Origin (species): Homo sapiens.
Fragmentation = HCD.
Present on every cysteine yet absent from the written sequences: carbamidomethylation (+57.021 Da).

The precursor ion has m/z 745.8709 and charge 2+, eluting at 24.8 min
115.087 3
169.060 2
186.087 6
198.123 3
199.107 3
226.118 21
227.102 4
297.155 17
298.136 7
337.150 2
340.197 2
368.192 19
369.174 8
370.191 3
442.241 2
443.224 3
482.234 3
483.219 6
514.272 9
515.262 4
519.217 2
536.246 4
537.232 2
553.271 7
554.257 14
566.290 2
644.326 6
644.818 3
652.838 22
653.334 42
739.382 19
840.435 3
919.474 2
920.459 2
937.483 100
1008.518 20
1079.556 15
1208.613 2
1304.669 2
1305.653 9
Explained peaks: 514.272 y4, 739.382 y7, 840.435 y8, 937.483 y9, 1008.518 y10, 1079.556 y11, 1305.653 y13, 653.334 y13^2+, 186.087 b2, 483.219 b5, 554.257 b6, 919.474 y9-H2O, 920.459 y9-NH3, 644.326 y13-H2O^2+, 644.818 y13-NH3^2+, 169.060 b2-NH3, 536.246 b6-H2O, 537.232 b6-NH3, 198.123 internal QP-CO, 199.107 internal PT, 226.118 internal QP, 227.102 internal PQ[+0.9840], 297.155 internal APQ, 369.174 internal PQ[+0.9840]AA
Best candidate: GQPQ[+0.9840]AAPTPGAPQNR, probability 99%
Molecular formula: C62H99N21O22; Calculated mass: 1489.7274 Da; Mass error: -0.1 ppm; Explained intensity: 79%; Backbone bonds with an ion: 7 of 14; Protein match: Splicing factor YJU2 (YJU2, Q9BW85); Species: Homo sapiens